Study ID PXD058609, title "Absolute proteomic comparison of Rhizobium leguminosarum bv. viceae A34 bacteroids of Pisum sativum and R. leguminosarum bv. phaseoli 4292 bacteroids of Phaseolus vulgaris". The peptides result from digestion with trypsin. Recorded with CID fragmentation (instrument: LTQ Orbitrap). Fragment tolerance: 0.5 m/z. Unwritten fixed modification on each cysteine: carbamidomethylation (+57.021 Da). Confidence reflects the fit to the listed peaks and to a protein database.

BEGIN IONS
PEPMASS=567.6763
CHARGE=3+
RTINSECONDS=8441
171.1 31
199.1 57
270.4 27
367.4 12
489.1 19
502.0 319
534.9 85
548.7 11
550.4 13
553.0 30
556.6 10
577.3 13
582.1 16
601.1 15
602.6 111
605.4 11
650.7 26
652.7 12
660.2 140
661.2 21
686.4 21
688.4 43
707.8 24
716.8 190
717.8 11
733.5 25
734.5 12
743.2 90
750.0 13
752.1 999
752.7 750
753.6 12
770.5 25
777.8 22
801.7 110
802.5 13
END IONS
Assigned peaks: y6 at 733.5; y10^2 at 553.0; y11^2 at 602.6; y12^2 at 660.2; y13^2 at 716.8; y14^2 at 752.1; y14^3 at 502.0; y15^2 at 801.7; y15^3 at 534.9; b2 at 199.1; b3 at 270.4; y14-H2O^2 at 743.2; a2 at 171.1; y6+i at 734.5
Leading candidate: VVALDVKAGDRILFGK (99%)
Chemical formula: C78H133N21O21; Calculated monoisotopic mass: 1699.9985 Da; Precursor error: +5.0 ppm; Source protein: Co-chaperonin GroES (groES, B5ZRD7); Protein positions: 57-72; Organism: Rhizobium leguminosarum; Neutral mass: 1700.007 Da